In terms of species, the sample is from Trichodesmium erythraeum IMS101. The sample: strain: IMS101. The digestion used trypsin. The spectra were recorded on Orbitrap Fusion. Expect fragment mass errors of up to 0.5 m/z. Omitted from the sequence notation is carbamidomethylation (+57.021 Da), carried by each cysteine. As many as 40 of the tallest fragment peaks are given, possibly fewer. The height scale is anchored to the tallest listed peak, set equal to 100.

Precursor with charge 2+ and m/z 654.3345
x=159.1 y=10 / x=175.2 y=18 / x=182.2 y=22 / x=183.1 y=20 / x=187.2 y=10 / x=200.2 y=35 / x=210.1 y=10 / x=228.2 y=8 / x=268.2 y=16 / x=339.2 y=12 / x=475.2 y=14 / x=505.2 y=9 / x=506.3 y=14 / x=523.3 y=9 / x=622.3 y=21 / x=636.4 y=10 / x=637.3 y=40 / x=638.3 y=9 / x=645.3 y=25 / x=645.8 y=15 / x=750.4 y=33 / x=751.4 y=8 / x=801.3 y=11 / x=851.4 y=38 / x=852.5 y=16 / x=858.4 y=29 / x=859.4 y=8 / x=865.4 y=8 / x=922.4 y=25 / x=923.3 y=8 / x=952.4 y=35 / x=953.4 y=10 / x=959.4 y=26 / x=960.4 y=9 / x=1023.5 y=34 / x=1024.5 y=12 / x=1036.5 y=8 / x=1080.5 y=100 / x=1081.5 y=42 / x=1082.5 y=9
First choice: QVGATTIMTTER
Match confidence: 0.99
Modifications: none
Molecular formula: C53H94N16O20S
Calculated monoisotopic mass: 1306.6551 Da
Explained intensity: 65%
Bonds covered: 8 of 11
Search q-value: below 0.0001
Assigned peaks: 175.2 is y(1), 506.3 is y(4), 637.3 is y(5), 750.4 is y(6), 851.4 is y(7), 952.4 is y(8), 1023.5 is y(9), 1080.5 is y(10), 228.2 is b(2), 210.1 is b(2)-H2O, 268.2 is b(3)-NH3, 339.2 is b(4)-NH3, 200.2 is a(2), 645.3 is p-H2O 2+, 638.3 is y(5) 13C, 751.4 is y(6) 13C, 852.5 is y(7) 13C, 953.4 is y(8) 13C, 1024.5 is y(9) 13C, 1081.5 is y(10) 13C